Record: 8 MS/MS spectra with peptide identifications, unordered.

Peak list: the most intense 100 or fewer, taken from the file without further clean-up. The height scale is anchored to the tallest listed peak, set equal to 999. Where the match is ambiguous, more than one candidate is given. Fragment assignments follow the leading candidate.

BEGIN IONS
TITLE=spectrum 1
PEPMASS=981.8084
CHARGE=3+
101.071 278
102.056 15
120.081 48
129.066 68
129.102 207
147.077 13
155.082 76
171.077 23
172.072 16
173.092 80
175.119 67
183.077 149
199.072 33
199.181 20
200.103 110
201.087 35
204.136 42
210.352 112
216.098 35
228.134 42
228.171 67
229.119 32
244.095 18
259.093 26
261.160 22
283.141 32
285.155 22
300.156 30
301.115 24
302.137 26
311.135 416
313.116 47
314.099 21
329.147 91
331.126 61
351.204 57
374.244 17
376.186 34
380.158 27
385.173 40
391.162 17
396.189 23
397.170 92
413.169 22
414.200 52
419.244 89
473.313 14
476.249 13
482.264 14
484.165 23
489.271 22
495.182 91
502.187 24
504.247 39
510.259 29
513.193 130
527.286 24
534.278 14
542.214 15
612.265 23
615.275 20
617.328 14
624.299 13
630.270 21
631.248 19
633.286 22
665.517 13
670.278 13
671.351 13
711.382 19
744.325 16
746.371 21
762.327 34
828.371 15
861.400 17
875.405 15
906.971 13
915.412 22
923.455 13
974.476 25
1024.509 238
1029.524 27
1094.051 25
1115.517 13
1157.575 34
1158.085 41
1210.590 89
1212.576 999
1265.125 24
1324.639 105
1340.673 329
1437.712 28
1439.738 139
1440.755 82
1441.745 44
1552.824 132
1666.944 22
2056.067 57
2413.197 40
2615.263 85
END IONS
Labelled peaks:
101.07  imm. Q
102.06  a1
120.08  imm. F
129.07  internal GA
173.09  a2
175.12  y1
183.08  b2-H2O
200.10  internal AQ
201.09  b2
216.10  internal QS
228.17  internal VK
229.12  internal VE
244.10  internal GAD
259.09  internal EE
261.16  internal FL
302.14  internal SDV
311.14  b3-H2O
313.12  internal QSD-H2O
329.15  b3
331.13  internal QSD
374.24  internal FLI
376.19  internal DFL
391.16  internal GADF
419.24  y3
473.31  internal FLIV
489.27  internal DFLI
513.19  b5-H2O
534.28  y4
612.27  b6-H2O
630.27  b6
828.37  y6
915.41  y7
1115.52  y9
1157.58  y20++
1158.09  y20++ isotope
1212.58  y10
1340.67  y11
1439.74  y12
1552.82  y13
2056.07  y18
2413.20  y21
2615.26  y23
Peptide candidates:
* EAQSDVEEGADFLIVKPSLSYMDIMR, probability 0.99
Modified residues: none; Explained intensity: 64%

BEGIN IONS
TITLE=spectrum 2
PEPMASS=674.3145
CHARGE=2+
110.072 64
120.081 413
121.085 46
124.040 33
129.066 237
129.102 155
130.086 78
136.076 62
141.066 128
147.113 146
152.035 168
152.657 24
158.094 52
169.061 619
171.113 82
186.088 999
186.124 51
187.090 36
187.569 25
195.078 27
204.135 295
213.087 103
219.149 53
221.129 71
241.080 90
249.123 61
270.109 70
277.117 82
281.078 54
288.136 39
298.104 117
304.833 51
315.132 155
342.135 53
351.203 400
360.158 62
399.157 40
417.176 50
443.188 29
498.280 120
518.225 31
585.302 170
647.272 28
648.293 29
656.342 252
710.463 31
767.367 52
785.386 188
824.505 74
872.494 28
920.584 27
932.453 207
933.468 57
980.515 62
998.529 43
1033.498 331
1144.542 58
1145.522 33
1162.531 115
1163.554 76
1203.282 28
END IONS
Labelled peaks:
120.08  imm. F
121.09  imm. F isotope
129.10  y1-H2O
130.09  y1-NH3
147.11  y1
158.09  a2
169.06  b2-NH3
186.09  b2
186.12  y2-H2O
187.09  b2 isotope
204.14  y2
221.13  internal TF-CO
249.12  internal TF
277.12  internal FE
298.10  b3-NH3
315.13  b3
351.20  y3
399.16  b4-NH3
585.30  y5
656.34  y6
767.37  y7-H2O
785.39  y7
932.45  y8
1033.50  y9
1144.54  y10-H2O
1145.52  y10-NH3
1162.53  y10
Peptide candidates:
* GQETFEASFFGK, probability 0.99
Modified residues: none; Explained intensity: 71%

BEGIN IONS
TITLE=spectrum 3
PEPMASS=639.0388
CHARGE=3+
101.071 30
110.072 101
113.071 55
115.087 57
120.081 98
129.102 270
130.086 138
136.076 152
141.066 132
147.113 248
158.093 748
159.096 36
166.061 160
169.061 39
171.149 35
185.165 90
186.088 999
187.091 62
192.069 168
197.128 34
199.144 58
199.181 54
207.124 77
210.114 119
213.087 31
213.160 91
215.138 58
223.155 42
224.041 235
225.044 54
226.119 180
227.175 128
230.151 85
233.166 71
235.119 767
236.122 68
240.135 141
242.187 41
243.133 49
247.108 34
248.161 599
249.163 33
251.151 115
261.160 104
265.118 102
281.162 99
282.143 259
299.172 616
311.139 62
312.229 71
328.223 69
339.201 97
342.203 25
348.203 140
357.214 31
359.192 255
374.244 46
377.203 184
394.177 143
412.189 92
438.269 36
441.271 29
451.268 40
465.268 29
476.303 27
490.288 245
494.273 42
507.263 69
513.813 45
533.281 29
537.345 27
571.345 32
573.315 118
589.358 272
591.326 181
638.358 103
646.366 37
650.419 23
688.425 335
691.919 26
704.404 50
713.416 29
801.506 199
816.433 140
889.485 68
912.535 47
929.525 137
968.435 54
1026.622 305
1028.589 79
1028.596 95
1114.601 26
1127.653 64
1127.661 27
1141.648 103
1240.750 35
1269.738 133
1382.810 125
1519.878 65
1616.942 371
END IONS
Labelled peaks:
101.07  imm. Q
110.07  imm. H
129.10  y1-H2O
130.09  y1-NH3
147.11  y1
158.09  a2
159.10  a2 isotope
169.06  b2-NH3
171.15  internal VV-CO
185.17  internal IV-CO
186.09  b2
187.09  b2 isotope
199.14  internal VV
207.12  internal PH-CO
213.09  internal DP
213.16  internal IV
215.14  internal IE-CO
223.16  internal HL-CO
226.12  internal PQ
230.15  y2-H2O
235.12  internal PH
236.12  internal PH isotope
242.19  internal LK
243.13  internal IE
248.16  y2
249.16  y2 isotope
251.15  internal HL
281.16  b3-H2O
282.14  b3-NH3
299.17  b3
312.23  internal IVV
339.20  internal PQI
342.20  internal VIE
348.20  internal LPH
357.21  internal LKD
359.19  y3-H2O
377.20  y3
438.27  internal PQIV
441.27  internal VVIE
490.29  y4
494.27  internal HLKD
513.81  y9++
533.28  b5
571.35  y5-H2O
589.36  y5
591.33  internal PHLKD
646.37  b6
650.42  internal PQIVVI
688.43  y6
691.92  y12++
704.40  b13-H2O++
713.42  b13++
801.51  y7
889.49  b8
912.54  y8-NH3
1026.62  y9
1114.60  b10
1141.65  y10
1269.74  y11
1382.81  y12
1519.88  y13
1616.94  y14
Peptide candidates:
* NALPHLKDPQIVVIETK, probability 0.99
Modified residues: none; Explained intensity: 74%

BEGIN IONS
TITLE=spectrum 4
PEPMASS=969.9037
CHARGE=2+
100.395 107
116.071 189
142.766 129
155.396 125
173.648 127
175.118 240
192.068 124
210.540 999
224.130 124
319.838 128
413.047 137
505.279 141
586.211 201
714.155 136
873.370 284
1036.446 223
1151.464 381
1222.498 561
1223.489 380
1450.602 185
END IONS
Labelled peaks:
175.12  y1
586.21  b6-H2O
873.37  y7
1036.45  y8
1151.46  y9
1222.50  y10
1450.60  y12
Peptide candidates:
* STNGEDIADYTGDFYDR, probability 0.90
Modified residues: none; Explained intensity: 42%

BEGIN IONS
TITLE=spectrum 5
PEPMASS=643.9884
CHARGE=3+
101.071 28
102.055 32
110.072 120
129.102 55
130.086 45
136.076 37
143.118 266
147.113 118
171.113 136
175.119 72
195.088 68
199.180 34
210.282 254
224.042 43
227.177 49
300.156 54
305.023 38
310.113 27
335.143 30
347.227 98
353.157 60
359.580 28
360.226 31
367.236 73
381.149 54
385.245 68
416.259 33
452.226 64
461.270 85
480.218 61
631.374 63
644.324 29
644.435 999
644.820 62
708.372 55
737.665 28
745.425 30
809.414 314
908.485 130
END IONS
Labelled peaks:
101.07  imm. Q
102.06  imm. E
129.10  y1-H2O
130.09  y1-NH3
143.12  a2
147.11  y1
171.11  b2
300.16  b3
360.23  y3
461.27  y4
631.37  y6
745.43  y7
Peptide candidates:
* AVELSNENAEQNGITNVK, probability 0.90
Modified residues: none; Explained intensity: 24%

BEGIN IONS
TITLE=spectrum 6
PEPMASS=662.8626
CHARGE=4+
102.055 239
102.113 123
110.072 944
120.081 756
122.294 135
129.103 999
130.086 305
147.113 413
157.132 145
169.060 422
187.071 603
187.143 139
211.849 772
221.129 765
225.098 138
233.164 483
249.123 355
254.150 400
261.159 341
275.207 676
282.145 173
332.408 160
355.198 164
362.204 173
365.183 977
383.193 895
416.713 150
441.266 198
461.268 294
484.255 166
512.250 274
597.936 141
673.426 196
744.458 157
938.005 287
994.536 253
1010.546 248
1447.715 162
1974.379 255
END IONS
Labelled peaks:
102.06  a1
110.07  imm. H
120.08  imm. F
129.10  y1-H2O
130.09  y1-NH3
147.11  y1
169.06  b2-H2O
187.07  b2
221.13  internal TF-CO
225.10  internal SH
233.16  internal FI-CO
249.12  internal TF
261.16  internal FI
275.21  y2
282.15  b3-H2O
362.20  internal LTF
383.19  b4-H2O
441.27  y8++
461.27  y4
673.43  y6
744.46  y7
938.01  y17++
994.54  y18++
1010.55  y9
Peptide candidates:
* EGLTFILASHLDEVLEHALVGEKK, probability 0.90
Modified residues: none; Explained intensity: 71%

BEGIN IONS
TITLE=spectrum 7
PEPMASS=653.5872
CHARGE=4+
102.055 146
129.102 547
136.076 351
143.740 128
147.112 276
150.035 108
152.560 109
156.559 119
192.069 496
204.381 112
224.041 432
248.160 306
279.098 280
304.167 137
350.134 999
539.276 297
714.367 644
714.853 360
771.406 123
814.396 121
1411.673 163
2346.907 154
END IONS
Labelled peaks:
102.06  imm. E
129.10  y1-H2O
136.08  imm. Y
147.11  y1
248.16  y2
539.28  y4
714.37  b6
714.85  y11++
771.41  y12++
1411.67  y11-NH3
Peptide candidates:
* VKEDELINEIEDYNRVIYQTK, probability 0.90
Modified residues: none; Explained intensity: 50%

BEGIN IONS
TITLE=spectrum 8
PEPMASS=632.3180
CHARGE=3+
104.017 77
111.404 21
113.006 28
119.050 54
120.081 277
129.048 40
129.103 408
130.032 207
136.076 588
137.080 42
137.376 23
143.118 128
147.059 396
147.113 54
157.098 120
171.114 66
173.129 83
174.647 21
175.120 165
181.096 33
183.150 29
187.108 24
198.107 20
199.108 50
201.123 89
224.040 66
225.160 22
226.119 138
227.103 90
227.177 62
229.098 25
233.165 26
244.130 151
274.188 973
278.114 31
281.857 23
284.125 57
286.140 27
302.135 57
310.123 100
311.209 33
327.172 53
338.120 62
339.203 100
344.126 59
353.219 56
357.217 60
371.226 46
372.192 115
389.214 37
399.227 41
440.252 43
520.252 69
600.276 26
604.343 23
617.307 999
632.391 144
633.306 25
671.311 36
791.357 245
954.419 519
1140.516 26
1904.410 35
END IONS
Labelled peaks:
129.10  a2
136.08  imm. Y
137.08  imm. Y isotope
143.12  internal LG-CO
157.10  b2
171.11  internal LG
173.13  internal SL-CO
175.12  y1
187.11  internal VS
201.12  internal SL
226.12  b3-H2O
227.18  internal LL
244.13  b3
274.19  y2
284.13  internal DSV-H2O
286.14  internal GID
302.14  internal DSV
310.12  internal YC[+71.0371]-CO
338.12  internal YC[+71.0371]
339.20  b4-H2O
344.13  internal PMD
357.22  b4
372.19  y3-NH3
389.21  y3
399.23  internal LGID
520.25  y4
600.28  y5-NH3
617.31  y5
791.36  y6
954.42  y7
1140.52  y9
Peptide candidates:
* GVSLLGIDSVYC[+71.0371]PMDVR, probability 0.90

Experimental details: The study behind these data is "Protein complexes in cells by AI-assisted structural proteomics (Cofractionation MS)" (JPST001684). The biological material was derived from Bacillus subtilis subsp. subtilis str. 168. Enzyme used for proteolysis: trypsin. The spectra were recorded on Q Exactive.